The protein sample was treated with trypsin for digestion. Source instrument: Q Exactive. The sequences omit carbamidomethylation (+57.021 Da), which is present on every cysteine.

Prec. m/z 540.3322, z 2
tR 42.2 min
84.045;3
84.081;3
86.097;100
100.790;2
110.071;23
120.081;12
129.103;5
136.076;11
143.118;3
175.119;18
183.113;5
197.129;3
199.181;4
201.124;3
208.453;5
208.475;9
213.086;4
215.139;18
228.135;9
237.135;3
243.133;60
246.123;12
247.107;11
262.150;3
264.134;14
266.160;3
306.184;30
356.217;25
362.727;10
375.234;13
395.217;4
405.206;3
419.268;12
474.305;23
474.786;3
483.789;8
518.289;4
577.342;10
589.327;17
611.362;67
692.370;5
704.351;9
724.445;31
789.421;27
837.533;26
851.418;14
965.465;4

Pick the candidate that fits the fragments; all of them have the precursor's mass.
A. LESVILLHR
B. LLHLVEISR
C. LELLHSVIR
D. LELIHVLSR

Final answer: D, LELIHVLSR. Matched b and y ions by option: 5 for A, 4 for B, 11 for C and 13 for D.

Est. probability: 0.99
Assigned peaks: imm E-H2O 84.045, imm L/I 86.097, imm H 110.071, y1 175.119, internal LS-H2O 183.113, internal LS 201.124, a2 215.139, internal HV 237.135, b2 243.133, y2 262.150, y5^2 306.184, b3 356.217, y6^2 362.727, y3 375.234, y7^2 419.268, y4 474.305, y8-H2O^2 474.786, y8^2 483.789, y5 611.362, y6 724.445, y7 837.533
Likely also present: LNFDALTER/2 at m/z 539.78, with b2 228.135, y3 405.206, y4 518.289, y5 589.327, y8 965.465